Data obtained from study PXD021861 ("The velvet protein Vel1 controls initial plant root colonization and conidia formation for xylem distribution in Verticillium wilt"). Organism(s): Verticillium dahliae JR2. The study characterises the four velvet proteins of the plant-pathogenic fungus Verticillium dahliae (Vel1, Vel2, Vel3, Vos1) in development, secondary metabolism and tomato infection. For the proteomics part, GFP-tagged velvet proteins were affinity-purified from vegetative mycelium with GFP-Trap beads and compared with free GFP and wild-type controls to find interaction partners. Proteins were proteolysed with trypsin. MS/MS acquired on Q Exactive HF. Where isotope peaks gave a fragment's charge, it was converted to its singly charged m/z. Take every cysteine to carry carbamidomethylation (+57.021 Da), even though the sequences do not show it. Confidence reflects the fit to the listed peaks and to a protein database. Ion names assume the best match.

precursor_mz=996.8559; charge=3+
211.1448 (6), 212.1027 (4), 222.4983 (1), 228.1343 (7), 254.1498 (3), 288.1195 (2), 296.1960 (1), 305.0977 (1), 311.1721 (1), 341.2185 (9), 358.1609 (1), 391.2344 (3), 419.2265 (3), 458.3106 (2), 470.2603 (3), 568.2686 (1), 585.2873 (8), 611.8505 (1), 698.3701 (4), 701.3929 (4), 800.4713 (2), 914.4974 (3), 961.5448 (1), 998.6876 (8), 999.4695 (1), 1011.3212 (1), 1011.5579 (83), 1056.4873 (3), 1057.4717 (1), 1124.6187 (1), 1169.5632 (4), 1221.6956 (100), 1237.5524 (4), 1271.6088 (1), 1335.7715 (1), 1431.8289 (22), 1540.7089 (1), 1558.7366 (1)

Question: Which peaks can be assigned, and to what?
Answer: 458.3106 y4 | 701.3929 y6 | 800.4713 y7 | 914.4974 y8 | 1011.5579 y9 | 1221.6956 y11 | 1431.8289 y13 | 228.1343 b2 | 341.2185 b3 | 470.2603 b4 | 585.2873 b5 | 698.3701 b6 | 999.4695 b9 | 1056.4873 b10 | 1169.5632 b11 | 568.2686 b5-NH3 | 1540.7089 b15-NH3 | 211.1448 int. PI | 212.1027 int. PN | 288.1195 int. TAD | 311.1721 int. PNV | 358.1609 int. IED

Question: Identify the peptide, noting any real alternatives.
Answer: NLIEDIGDEGITADTPIPIPNVNEAVLR
Chance of being right: 99%
Next best: none in contention

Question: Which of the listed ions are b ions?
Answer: b2, b3, b4, b5, b6, b9, b10 and b11.

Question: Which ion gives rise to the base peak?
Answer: The peak at m/z 1221.6956 belongs to y11, i.e. the last 11 residues (PIPNVNEAVLR), charge 1+.